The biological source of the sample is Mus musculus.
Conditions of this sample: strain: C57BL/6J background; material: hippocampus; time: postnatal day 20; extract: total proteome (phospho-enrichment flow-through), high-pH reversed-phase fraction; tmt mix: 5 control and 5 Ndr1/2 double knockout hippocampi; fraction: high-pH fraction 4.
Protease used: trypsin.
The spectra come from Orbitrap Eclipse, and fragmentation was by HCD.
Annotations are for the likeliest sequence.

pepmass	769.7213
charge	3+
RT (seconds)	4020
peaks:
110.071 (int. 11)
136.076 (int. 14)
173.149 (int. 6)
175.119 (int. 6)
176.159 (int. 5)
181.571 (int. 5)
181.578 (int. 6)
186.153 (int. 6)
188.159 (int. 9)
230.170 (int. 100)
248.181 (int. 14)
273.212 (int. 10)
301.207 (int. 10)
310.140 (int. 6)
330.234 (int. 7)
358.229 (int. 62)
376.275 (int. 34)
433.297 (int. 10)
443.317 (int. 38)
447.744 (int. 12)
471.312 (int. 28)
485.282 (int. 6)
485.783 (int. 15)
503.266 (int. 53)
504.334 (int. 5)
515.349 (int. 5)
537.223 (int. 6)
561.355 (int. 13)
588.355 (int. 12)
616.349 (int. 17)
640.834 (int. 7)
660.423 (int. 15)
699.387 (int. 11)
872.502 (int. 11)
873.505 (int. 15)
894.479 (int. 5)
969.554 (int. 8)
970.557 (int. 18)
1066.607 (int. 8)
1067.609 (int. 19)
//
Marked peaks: whole tag 230.170 | b3 503.266 | y1 376.275 | b4 616.349 | imm Y 136.076 | a4 588.355 | y4 2+ 447.744 | b5-CH4SO 699.387 | y8 2+ 640.834 | y4 894.479 | y2-NH3 515.349
Peptide call: [+229.1629]-GTDIM[+15.9949]YTGTLDC[+57.0215]W[+15.9949]RK[+229.1629]
How sure: tentative